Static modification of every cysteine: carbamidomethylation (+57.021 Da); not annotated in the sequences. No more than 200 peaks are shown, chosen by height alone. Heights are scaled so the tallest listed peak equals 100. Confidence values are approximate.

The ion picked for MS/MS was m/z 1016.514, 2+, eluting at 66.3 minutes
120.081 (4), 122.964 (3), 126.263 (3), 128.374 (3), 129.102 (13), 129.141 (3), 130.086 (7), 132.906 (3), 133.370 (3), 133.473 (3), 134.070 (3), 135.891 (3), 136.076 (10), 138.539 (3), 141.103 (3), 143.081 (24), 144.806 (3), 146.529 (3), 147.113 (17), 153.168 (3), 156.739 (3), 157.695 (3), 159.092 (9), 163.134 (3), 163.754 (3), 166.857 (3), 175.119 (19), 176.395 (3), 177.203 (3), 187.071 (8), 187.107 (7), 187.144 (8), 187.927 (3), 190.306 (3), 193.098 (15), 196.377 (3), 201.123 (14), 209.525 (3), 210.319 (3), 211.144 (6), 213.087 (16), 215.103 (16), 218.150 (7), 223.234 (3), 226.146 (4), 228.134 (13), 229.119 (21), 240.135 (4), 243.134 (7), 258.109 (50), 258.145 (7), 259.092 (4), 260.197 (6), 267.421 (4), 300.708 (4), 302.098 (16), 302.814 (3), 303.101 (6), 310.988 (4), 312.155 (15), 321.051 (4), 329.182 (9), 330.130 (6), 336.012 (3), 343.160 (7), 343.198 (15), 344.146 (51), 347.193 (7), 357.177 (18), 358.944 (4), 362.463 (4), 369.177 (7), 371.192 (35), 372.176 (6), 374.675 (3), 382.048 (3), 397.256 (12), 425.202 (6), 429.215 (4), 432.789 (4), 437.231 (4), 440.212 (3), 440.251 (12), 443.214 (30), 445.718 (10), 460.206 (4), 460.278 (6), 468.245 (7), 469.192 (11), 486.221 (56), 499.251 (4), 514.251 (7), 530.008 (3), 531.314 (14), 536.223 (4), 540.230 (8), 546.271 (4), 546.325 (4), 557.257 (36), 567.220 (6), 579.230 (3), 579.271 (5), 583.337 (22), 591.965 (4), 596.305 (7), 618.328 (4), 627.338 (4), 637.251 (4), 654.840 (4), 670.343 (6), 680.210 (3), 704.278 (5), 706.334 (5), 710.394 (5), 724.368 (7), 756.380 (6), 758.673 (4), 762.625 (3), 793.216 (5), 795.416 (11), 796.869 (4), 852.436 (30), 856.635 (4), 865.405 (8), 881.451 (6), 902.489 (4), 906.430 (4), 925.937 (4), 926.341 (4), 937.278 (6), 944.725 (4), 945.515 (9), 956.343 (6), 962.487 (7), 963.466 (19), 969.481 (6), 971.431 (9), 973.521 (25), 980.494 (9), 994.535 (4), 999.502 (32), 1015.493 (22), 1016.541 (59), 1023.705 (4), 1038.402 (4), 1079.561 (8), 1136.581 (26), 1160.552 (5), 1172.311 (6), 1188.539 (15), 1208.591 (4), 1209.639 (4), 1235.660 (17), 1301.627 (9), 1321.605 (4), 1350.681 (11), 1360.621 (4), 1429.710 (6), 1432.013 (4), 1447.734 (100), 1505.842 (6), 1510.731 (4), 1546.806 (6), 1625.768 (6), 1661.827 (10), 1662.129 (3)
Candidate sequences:
1. [Carbamyl]-VDIDVPDVGVQGPDWHLK (0.99)
Chemical formula: C91H138N24O29
Monoisotopic mass: 2031.0062 Da
Cleavages seen: 16 of 17
Species: Homo sapiens
Measured neutral mass: 2031.013 Da
Stretches of unproven order: P13-D14
Fragment ions:
y(1) 147.11
y(2) 260.20
y(3) 397.26
y(4) 583.34
y(6) 795.42
y(7) 852.44
y(8) 980.49
y(9) 1079.56
y(10) 1136.58
y(11) 1235.66
y(11)(2+) 618.33
y(12) 1350.68
y(13) 1447.73
y(13)(2+) 724.37
y(14) 1546.81
y(15) 1661.83
b(1) 143.08
b(2) 258.11
b(3) 371.19
b(4) 486.22
y(1)-H2O 129.10
y(1)-NH3 130.09
y(8)-H2O 962.49
y(8)-NH3 963.47
y(13)-H2O 1429.71
a(3) 343.20
internal DV-CO 187.11
internal DI-CO 201.12
internal PD 213.09
internal DV 215.10
internal VQ 228.13
internal DI 229.12
internal DVP 312.16
internal DID 344.15
internal PDVG 369.18
internal WHL 437.23
internal DIDV 443.21
internal PDVGV 468.25
internal PDWH 536.22
internal PDVGVQ 596.31
imm. W 159.09

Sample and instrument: Organism: Homo sapiens. Sample details: clinical group: histologically normal; time: adult; material: esophagus; extract: basic reversed-phase peptide fractionation; method: basic reversed-phase fractionation, LTQ Orbitrap Elite; fraction: 12. Note that fragmentation was by HCD.